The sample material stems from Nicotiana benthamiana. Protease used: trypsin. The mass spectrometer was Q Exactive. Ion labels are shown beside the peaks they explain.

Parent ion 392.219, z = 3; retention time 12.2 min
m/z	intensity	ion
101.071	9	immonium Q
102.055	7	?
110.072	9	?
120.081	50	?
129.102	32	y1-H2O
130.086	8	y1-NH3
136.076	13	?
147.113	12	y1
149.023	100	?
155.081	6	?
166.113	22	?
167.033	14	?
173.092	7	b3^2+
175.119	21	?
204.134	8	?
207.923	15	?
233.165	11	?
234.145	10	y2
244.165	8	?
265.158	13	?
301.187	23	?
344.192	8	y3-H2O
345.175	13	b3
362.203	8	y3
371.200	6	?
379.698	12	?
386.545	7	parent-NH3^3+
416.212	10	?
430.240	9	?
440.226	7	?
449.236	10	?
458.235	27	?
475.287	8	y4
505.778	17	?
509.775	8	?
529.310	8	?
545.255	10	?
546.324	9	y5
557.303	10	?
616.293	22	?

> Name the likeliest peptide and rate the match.
TKDVGQAIQSK
P(correct): 99%
Runners-up: nothing close

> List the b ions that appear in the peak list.
b3.